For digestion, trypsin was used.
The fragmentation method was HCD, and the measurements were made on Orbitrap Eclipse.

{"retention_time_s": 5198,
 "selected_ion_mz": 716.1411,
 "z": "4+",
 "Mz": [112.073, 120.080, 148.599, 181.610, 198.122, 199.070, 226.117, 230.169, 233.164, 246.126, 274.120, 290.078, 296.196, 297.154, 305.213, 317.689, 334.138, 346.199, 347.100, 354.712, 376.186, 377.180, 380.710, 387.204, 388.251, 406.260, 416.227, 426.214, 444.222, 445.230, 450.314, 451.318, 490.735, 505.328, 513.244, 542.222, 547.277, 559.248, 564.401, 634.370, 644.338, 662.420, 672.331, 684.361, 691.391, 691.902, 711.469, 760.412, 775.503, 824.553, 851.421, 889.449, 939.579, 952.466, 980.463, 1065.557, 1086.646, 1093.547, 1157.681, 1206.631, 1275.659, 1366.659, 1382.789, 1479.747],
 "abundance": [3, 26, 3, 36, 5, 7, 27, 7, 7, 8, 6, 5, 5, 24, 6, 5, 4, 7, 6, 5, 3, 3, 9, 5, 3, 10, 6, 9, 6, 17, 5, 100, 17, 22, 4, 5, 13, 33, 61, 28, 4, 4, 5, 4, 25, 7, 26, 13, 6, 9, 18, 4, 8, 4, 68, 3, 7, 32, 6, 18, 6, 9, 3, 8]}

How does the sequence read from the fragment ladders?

The 4+ precursor ion, m/z 716.1411, has neutral mass 2860.535 Da.

y series (read from the C-terminus; start 19.018, water plus a proton):
y1 451.318: +432.300 = K(+304.21)
y2 564.401: +113.083 = L/I
y3 711.469: +147.068 = F
y4 824.553: +113.084 = L/I
y5 939.579: +115.026 = D
y6 1086.646: +147.067 = F
y7 1157.681: +71.035 = A
y9 1382.789: +225.108 = possibly P + Q
Mass difference, last y ion to MH+: 1478.75 = a gap, left open

b ions, from the N-terminus, starting at a proton (1.007):
b1 406.260: +405.253 = T with the terminal +304.21
b2 505.328: +99.068 = V
b3 634.370: +129.042 = E
b4 691.391: +57.021 = G
b5 851.421: +160.030 = C(+57.02)
b6 980.463: +129.042 = E
b7 1093.547: +113.084 = L/I
b8 1206.631: +113.084 = L/I
b9 1366.659: +160.028 = C(+57.02)
b10 1479.747: +113.088 = L/I

Combined: [TMTpro]-TVEGC[Carbamidomethyl]ELLC[Carbamidomethyl]L<225.108>AFDLFLK[TMTpro]. These steps give only the mass of each gap. Each L may be isoleucine.

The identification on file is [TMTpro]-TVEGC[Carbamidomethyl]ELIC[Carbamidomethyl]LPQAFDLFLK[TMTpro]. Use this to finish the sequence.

- PQ: calculated 225.111, observed 225.108
The peptide's calculated mass is 2860.536 Da.

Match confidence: 99%
Assignments: {"y1": 451.318, "y2": 564.401, "y3": 711.469, "y4": 824.553, "y5": 939.579, "y6": 1086.646, "y7": 1157.681, "y9": 1382.789, "y9^2": 691.902, "b1": 406.260, "b2": 505.328, "b3": 634.370, "b4": 691.391, "b5": 851.421, "b6": 980.463, "b7": 1093.547, "b8": 1206.631, "b9": 1366.659, "b10": 1479.747, "a6": 952.466, "a7": 1065.557, "int(PQ-CO)": 198.122, "int(PQ)": 226.117, "int(IC[Carbamidomethyl]-CO)": 246.126, "int(IC[Carbamidomethyl])": 274.120, "int(C[Carbamidomethyl]E)": 290.078, "int(PQA)": 297.154, "int(AFD)": 334.138, "int(EGC[Carbamidomethyl])": 347.100, "int(FDL)": 376.186, "int(LIC[Carbamidomethyl])": 387.204, "int(PQAF)": 444.222, "int(PQAFD)": 559.248, "int(PQAFDL)": 672.331, "imm F": 120.080, "whole tag": 305.213}